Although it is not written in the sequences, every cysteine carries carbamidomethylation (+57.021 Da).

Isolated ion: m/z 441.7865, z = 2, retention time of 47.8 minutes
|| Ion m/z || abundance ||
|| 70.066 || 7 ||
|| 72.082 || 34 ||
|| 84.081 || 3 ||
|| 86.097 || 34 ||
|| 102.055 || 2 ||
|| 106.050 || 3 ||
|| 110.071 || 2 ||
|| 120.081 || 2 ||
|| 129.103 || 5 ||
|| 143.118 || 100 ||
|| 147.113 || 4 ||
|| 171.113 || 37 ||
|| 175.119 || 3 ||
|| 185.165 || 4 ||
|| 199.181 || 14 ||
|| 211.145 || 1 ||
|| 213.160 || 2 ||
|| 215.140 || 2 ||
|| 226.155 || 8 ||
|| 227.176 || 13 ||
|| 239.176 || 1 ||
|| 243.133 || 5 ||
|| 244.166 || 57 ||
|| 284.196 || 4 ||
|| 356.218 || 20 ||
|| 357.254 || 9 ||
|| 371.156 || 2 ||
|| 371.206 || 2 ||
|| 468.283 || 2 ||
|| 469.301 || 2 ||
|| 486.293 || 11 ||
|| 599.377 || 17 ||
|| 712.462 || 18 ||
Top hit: AVLLELPK, probability 99%
PTMs: none | Precursor error: -0.2 ppm | Matched intensity: 97% | Bond coverage: 6 of 7 | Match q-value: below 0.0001 | Taxon: Frankia alni | Observed mass: 881.558 Da | Residues whose order the peaks leave open: A1-V2
What each peak is: 70.066 [imm P], 72.082 [imm V], 84.081 [imm K-NH3], 86.097 [imm L/I], 102.055 [imm E], 129.103 [y1-H2O], 143.118 [a2], 147.113 [y1], 171.113 [b2], 185.165 [VL-CO internal], 199.181 [LL-CO internal], 211.145 [LP internal], 213.160 [VL internal], 215.140 [LE-CO internal], 226.155 [y2-H2O], 227.176 [LL internal], 243.133 [LE internal], 244.166 [y2], 284.196 [b3], 356.218 [LLE internal], 357.254 [y3], 468.283 [y4-H2O], 469.301 [LLEL internal], 486.293 [y4], 599.377 [y5], 712.462 [y6]

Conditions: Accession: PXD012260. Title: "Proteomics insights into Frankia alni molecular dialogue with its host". The biological material was derived from Frankia alni ACN14a. Experimental condition: strain: ACN14a. Digestion: trypsin. Instrument: Q Exactive.